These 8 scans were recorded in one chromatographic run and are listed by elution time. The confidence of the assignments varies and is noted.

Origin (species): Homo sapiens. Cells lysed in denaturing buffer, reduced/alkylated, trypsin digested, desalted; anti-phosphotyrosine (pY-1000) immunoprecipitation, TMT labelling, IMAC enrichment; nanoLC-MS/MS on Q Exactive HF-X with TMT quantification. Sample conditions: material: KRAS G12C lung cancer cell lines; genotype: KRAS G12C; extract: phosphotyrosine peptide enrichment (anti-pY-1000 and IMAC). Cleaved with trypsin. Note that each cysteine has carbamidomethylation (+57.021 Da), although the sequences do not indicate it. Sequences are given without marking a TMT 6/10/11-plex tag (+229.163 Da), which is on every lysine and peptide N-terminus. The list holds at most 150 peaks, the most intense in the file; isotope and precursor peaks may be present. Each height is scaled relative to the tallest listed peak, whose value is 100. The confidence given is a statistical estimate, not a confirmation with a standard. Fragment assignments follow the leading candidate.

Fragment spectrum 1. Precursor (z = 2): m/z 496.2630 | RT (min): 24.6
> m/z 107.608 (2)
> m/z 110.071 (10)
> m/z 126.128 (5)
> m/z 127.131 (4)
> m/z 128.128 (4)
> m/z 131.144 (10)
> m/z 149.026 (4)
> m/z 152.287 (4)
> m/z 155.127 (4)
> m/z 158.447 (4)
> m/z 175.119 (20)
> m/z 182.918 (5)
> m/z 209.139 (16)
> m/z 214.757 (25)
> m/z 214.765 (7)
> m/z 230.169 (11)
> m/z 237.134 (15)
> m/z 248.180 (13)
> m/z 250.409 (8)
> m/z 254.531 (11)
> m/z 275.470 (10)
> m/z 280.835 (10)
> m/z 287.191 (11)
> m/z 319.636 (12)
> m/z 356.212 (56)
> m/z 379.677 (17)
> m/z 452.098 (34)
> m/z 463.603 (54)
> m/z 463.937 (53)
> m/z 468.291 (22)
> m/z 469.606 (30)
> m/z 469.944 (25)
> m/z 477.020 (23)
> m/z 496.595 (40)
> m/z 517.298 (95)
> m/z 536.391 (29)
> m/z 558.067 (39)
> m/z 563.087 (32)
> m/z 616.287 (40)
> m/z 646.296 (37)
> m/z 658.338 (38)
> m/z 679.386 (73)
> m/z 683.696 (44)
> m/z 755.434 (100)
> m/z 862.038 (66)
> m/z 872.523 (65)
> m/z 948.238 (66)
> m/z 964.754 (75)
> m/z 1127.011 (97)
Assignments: -
Interpretation: none found

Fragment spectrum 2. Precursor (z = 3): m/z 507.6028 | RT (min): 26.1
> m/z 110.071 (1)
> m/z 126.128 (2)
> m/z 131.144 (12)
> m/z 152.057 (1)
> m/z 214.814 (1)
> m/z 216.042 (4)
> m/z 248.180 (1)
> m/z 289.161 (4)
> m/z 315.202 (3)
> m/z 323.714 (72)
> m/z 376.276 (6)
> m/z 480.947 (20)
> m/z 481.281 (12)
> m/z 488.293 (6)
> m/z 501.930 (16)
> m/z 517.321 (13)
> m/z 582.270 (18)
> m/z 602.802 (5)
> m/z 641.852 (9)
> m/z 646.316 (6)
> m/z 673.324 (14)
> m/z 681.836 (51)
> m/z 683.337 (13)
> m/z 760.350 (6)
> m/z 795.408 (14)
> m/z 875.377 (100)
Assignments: 376.276 = y1 +K, 323.714 = y3^2 +NR, 602.802 = y7^2, 517.321 = b3 +SSI, 760.350 = b4 +Y[Phospho], 875.377 = b5 +D, 315.202 = y3-17^2, 501.930 = p-17^3, 216.042 = immonium Y(ph), 126.128 = reporter, 131.144 = reporter
Interpretation: SSIY[Phospho]DNRK, probability 0.70

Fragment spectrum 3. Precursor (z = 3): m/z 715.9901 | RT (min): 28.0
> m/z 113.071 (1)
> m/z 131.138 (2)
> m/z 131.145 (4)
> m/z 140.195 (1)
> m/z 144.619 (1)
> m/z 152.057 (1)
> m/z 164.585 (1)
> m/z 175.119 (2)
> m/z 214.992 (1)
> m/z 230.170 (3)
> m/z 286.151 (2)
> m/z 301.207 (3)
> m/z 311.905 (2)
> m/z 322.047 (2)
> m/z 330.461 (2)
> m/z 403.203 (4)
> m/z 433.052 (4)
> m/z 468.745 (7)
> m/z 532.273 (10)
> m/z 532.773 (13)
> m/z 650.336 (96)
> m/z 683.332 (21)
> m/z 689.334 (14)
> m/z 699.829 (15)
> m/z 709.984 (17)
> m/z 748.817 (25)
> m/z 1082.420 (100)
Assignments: 175.119 = y1 +R, 403.203 = y4 +NGG, 1082.420 = y9, 301.207 = b1 +A, 650.336 = b4 +SFD, 532.273 = b7^2 +ERQ, 709.984 = p-17^3, 286.151 = int. ER, 230.170 = cleaved tag, 131.138 = reporter, 131.145 = reporter, 532.773 = b7^2+i
Interpretation: ASFDERQPY[Phospho]AHMNGGR picked at isotope +1, probability 0.50

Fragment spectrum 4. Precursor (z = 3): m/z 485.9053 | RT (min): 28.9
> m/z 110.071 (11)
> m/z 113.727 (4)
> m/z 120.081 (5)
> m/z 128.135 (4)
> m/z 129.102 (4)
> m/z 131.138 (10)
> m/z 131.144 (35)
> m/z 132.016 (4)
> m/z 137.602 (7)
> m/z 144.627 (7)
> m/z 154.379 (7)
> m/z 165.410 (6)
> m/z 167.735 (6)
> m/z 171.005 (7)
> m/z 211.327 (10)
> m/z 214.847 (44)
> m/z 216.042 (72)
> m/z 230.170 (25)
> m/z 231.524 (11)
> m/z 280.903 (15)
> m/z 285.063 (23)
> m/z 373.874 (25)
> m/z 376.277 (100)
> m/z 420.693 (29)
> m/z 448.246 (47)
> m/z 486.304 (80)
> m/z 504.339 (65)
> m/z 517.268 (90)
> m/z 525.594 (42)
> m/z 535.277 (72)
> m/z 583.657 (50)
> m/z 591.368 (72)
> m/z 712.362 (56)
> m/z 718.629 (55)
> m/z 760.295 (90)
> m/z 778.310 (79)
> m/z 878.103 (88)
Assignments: 376.277 = y1 +K, 504.339 = y2 +Q, 591.368 = y3 +S, 448.246 = b2 +SM, 535.277 = b3 +S, 778.310 = b4 +Y[Phospho], 517.268 = b3-18, 760.295 = b4-18, 216.042 = immonium Y(ph), 230.170 = cleaved tag, 128.135 = reporter, 131.138 = reporter, 131.144 = reporter
Interpretation: SMSY[Phospho]SSQK, probability 0.85
Monoisotopic mass: 1454.6882 Da | Error: +4.0 ppm | Explained intensity: 56% | Cleavages seen: 6 of 7 | Protein: Palmitoyltransferase ZDHHC5 (ZDHHC5, Q9C0B5)

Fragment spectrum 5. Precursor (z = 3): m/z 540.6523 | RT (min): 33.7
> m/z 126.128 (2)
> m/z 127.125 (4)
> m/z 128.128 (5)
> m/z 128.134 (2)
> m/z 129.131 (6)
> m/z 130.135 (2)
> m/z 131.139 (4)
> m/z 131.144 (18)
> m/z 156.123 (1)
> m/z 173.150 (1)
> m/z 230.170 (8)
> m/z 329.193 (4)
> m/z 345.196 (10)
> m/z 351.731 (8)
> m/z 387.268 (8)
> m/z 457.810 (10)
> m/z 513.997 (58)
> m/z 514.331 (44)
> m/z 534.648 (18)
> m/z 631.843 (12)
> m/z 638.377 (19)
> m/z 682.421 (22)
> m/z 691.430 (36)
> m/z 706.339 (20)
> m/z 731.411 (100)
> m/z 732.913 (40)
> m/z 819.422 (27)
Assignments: 706.339 = y3 +Y[Phospho]SK, 819.422 = y4 +I, 638.377 = y6^2 +KV, 345.196 = b1 +D, 351.731 = b2^2 +K, 457.810 = b4^2 +VI, 534.648 = p-18^3, 230.170 = cleaved tag, 126.128 = reporter, 127.125 = reporter, 128.128 = reporter, 128.134 = reporter, 129.131 = reporter, 130.135 = reporter, 131.139 = reporter, 131.144 = reporter
Interpretation: DKVIY[Phospho]SK, probability 0.75

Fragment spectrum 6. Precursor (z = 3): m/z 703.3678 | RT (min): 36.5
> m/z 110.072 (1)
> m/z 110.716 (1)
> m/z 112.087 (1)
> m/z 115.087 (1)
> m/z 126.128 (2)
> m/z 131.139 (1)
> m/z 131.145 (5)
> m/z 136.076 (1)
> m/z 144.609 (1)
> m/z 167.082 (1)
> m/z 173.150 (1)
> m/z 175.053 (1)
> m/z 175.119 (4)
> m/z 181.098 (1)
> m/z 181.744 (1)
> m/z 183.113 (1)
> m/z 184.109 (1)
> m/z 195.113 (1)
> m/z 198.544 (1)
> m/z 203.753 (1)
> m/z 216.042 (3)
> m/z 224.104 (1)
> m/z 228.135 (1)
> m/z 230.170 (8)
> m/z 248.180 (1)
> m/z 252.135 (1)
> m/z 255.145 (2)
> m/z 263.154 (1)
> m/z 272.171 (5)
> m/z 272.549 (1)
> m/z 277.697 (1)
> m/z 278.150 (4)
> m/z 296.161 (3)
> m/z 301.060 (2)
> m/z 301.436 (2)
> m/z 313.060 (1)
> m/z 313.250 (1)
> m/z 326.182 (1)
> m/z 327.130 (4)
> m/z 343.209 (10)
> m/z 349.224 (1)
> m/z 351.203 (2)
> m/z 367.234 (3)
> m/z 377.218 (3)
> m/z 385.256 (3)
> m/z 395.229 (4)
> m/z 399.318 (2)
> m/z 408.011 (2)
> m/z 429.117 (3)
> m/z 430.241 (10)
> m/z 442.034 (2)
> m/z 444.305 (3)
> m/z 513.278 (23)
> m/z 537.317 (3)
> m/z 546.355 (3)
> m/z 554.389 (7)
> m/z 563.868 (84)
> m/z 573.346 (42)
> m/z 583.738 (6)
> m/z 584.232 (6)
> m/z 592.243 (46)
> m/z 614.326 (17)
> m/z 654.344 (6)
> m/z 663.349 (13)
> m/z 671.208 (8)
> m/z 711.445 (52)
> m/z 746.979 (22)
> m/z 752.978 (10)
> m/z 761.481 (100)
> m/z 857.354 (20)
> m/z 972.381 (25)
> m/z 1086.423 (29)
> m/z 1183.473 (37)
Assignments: 175.119 = y1 +R, 272.171 = y2 +P, 343.209 = y3 +A, 430.241 = y4 +S, 761.481 = b5, 255.145 = y2-17, 326.182 = y3-17, 110.072 = immonium H, 112.087 = immonium R-17, 230.170 = cleaved tag, 126.128 = reporter, 131.139 = reporter, 131.145 = reporter
Interpretation: HPLLALSTNNCNNSAPR, probability 0.85
Monoisotopic mass: 2107.0796 Da | Error: +1.0 ppm | Explained intensity: 22% | Cleavages seen: 5 of 16 | Protein: Uncharacterized protein KIAA1614 (KIAA1614, Q5VZ46)

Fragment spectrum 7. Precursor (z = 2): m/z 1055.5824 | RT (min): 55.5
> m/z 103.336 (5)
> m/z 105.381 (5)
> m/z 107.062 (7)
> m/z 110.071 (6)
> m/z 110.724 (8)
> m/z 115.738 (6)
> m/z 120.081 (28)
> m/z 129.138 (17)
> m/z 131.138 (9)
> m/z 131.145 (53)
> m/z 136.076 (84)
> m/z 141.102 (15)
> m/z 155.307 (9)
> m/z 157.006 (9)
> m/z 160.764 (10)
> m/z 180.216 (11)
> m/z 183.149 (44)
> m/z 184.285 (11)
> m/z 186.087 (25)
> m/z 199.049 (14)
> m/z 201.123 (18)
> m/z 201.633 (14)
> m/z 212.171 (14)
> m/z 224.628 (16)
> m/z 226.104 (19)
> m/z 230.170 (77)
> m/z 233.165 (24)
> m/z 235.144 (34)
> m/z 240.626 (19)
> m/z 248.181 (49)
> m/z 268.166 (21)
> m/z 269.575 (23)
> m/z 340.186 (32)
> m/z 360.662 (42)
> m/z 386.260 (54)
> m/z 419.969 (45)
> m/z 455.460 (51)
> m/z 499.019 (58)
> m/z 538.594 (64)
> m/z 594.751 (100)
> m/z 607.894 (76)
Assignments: -
Interpretation: not identified

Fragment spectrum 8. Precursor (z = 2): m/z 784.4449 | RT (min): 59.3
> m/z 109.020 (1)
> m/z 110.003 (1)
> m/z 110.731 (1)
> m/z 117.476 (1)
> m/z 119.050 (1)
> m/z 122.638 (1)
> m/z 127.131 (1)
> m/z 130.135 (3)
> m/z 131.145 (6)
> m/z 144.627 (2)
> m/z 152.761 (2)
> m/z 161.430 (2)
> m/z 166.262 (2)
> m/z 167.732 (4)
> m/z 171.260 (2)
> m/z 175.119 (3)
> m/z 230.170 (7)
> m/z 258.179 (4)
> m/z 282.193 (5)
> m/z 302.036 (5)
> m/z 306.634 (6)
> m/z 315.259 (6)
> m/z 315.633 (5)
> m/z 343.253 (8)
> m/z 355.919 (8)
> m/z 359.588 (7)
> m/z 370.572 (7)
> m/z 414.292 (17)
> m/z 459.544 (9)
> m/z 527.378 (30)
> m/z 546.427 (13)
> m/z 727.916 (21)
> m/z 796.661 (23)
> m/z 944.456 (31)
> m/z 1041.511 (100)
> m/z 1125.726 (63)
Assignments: 175.119 = y1 +R, 944.456 = y8, 1041.511 = y9 +P, 343.253 = b1 +L, 414.292 = b2 +A, 527.378 = b3 +L, 315.259 = a1, 230.170 = cleaved tag, 127.131 = reporter, 130.135 = reporter, 131.145 = reporter
Interpretation: LALPTAALY[Phospho]GLR, probability 0.35